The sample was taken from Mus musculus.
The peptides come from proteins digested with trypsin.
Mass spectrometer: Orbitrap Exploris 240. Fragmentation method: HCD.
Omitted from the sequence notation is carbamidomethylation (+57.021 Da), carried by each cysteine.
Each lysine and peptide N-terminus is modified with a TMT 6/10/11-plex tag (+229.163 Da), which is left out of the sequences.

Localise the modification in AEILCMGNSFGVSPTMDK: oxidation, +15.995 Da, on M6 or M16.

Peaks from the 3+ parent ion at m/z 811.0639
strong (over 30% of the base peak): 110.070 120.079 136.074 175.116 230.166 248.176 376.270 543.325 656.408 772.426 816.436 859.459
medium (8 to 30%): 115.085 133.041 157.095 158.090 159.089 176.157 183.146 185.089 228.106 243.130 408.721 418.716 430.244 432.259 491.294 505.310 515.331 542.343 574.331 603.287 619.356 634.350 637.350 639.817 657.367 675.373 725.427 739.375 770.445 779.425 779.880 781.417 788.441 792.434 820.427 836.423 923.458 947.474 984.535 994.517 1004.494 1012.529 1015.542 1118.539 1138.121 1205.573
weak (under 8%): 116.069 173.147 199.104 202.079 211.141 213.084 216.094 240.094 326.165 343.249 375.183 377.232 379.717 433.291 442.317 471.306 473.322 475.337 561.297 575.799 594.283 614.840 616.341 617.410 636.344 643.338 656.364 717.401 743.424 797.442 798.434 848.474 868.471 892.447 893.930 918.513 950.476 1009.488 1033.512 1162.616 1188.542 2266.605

site: M16 | peptide: AEILCMGNSFGVSPTM[+15.9949]DK. The evidence from y5²⁺ at 418.716, y5 at 836.423 and b6 at 947.474 fits M16 and not M6.

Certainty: very strong
Peaks accounted for: 376.270 -> y1 +K, 491.294 -> y2 +D, 739.375 -> y4 +TM[+15.9949], 836.423 -> y5 +P, 418.716 -> y5²⁺, 923.458 -> y6 +S, 430.244 -> b2 +AE, 543.325 -> b3 +I, 656.408 -> b4 +L, 816.436 -> b5 +C, 947.474 -> b6 +M, 1004.494 -> b7 +G, 1118.539 -> b8 +N, 1205.573 -> b9 +S, 574.331 -> y3-CH4SO, 675.373 -> y4-CH4SO, 772.426 -> y5-CH4SO, 859.459 -> y6-CH4SO, 1015.542 -> y8-CH4SO, 1162.616 -> y9-CH4SO, 798.434 -> b5-H2O, 1188.542 -> b9-NH3, 515.331 -> a3, 788.441 -> a5, 120.079 -> immonium F, 133.041 -> immonium C(cam), 230.166 -> whole tag